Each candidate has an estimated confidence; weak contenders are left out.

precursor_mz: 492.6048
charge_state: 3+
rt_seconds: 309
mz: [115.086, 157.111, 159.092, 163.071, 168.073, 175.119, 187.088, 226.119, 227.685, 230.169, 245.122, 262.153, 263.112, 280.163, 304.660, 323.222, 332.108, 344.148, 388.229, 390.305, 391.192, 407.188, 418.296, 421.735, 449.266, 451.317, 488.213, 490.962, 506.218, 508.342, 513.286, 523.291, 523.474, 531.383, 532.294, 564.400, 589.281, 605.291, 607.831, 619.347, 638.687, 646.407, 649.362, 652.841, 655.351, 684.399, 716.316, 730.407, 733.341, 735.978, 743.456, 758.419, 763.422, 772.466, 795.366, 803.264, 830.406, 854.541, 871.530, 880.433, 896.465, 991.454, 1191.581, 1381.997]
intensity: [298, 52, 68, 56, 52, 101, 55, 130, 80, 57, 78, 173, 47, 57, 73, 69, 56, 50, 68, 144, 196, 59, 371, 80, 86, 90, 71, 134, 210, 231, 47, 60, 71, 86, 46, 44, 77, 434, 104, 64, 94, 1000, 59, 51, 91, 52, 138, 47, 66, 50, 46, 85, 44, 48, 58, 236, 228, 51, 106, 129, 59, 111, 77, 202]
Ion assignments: 646.407 is b3 | 605.291 is y5 | 418.296 is b1 | 830.406 is y7 | 506.218 is y4 | 391.192 is y3 | 262.153 is y2 | 390.305 is a1 | 716.316 is y6-NH3 | 226.119 is internal PQ | 871.530 is b5 | 175.119 is y1 | 531.383 is b2 | 245.122 is y2-NH3 | 488.213 is y4-H2O | 733.341 is y6 | 407.188 is y7-NH3++ | 332.108 is internal DES | 743.456 is b4
Shortlist:
1) (tmtpro)-LIDPQVDESR | 99%
Modifications: a TMTpro tag on the N-terminus
Elemental formula: C57[13C]7H107N15[15N]2O22
Monoisotopic mass: 1474.7952 Da
Intensity explained: 50%
Cleavages seen: 9 of 9
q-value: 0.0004
From protein: E3 ubiquitin-protein ligase RNF213 (RNF213, Q63HN8)

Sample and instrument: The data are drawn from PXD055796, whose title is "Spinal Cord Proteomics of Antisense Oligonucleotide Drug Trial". This one is from Homo sapiens. Recorded for this sample: run type: fraction series; material: spinal cord tissue; extract: high-pH reversed-phase peptide fraction; fraction: 56. Protein cleavage by trypsin. The instrument was Orbitrap Astral, and the fragmentation method was HCD.